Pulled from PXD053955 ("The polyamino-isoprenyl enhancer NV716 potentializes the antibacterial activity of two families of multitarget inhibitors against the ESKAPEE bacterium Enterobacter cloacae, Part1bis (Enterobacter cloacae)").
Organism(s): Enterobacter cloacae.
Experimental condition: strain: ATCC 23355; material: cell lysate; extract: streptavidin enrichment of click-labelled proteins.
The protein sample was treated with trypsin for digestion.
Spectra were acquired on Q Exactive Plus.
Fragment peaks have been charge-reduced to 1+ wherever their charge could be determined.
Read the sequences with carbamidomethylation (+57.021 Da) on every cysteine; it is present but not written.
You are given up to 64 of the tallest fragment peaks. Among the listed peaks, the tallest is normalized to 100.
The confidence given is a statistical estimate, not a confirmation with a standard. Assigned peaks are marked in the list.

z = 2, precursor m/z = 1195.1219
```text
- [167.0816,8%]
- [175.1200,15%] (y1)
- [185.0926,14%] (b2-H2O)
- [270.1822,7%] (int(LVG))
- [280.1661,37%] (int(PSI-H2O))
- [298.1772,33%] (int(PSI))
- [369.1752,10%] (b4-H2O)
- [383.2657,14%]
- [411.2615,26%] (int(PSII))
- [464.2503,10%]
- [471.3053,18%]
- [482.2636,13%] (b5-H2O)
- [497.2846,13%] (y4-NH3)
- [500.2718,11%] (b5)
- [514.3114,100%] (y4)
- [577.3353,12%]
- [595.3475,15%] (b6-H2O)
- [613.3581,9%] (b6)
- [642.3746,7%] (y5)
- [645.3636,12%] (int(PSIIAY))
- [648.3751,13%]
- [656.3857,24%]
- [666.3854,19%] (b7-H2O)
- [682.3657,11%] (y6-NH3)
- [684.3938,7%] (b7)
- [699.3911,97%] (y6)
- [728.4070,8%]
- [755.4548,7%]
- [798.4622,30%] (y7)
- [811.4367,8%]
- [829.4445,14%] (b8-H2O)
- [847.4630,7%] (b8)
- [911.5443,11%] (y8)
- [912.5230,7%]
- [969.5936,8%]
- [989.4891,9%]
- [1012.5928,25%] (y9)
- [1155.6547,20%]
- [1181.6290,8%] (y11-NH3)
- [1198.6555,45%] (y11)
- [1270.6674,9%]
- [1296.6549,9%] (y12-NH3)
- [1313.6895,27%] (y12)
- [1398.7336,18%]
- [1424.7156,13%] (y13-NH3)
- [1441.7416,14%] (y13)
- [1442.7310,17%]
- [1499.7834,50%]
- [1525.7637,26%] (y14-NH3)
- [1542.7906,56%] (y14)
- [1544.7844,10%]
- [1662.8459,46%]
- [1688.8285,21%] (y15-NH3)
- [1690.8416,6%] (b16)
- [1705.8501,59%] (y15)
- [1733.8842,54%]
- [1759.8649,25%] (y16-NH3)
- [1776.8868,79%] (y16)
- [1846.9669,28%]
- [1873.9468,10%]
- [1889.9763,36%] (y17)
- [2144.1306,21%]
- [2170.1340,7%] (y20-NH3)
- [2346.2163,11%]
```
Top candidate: TTPSIIAYTQDGETLVGQPAK[+43.0058]R
Certainty: good
Modifications: carbamylation on K21; Theoretical neutral mass: 2388.2285 Da; Intensity explained: 69%; Cleavages seen: 14 of 21; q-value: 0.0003; Precursor neutral mass: 2388.229 Da